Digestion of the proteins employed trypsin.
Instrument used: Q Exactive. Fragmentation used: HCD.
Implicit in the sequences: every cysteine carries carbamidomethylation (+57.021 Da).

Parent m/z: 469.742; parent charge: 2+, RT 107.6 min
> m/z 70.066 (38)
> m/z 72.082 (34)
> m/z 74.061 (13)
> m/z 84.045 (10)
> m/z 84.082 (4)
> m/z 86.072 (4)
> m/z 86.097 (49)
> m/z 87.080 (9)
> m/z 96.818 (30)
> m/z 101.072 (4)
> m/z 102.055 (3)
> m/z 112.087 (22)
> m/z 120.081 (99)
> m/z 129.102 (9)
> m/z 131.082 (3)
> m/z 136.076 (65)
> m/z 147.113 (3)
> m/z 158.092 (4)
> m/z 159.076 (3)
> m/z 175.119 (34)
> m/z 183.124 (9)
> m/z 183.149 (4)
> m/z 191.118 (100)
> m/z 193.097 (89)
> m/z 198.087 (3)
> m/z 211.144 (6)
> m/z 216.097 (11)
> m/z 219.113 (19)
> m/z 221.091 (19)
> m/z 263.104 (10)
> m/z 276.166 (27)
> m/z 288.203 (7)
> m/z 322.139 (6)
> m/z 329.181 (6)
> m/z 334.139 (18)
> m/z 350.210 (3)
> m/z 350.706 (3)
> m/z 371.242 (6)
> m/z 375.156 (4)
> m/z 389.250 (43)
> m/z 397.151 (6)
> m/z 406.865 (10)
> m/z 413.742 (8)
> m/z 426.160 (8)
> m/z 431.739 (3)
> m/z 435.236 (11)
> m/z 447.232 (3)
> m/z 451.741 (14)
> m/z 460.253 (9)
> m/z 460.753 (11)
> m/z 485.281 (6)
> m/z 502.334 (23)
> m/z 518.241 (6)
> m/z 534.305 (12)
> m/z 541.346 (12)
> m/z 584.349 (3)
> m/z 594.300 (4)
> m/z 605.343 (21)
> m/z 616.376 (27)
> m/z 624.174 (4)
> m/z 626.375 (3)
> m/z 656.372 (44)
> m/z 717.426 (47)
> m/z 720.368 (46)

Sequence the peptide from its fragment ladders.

Precursor m/z = 469.742, charge = 2+, neutral mass = 937.469 Da.

From a start of water plus a proton (19.018), the y ions read from the C-terminal end:
y1 175.119: +156.101 = R
y2 288.203: +113.084 = L/I
y3 435.236: +147.033 = M(+15.99)
y4 534.305: +99.069 = V
y5 605.343: +71.038 = A
y6 720.368: +115.025 = D
The gap from the last y ion to the whole peptide (MH+) is 218.11, which corresponds to a gap (could be A + F, in either order)

b series read N-terminus first; origin at a proton (1.007):
b2 219.113: +218.106 = a gap (could be A + F, in either order)
b3 334.139: +115.026 = D

Partial sequence: <218.106>DAVM[+15.9949]LR. L = Leu or Ile.

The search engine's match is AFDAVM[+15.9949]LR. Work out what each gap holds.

AF weighs 218.106, for the gap of 218.106.
Peptide mass: 937.469 Da (calculated).

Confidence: 99%
Explained peaks: 175.119 = y1, 288.203 = y2, 435.236 = y3, 534.305 = y4, 605.343 = y5, 720.368 = y6, 219.113 = b2, 334.139 = b3, 158.092 = y1-NH3, 371.242 = y3-CH4SO, 541.346 = y5-CH4SO, 656.372 = y6-CH4SO, 191.118 = a2, 72.082 = V immonium, 86.097 = L/I immonium, 112.087 = R-NH3 immonium, 120.081 = F immonium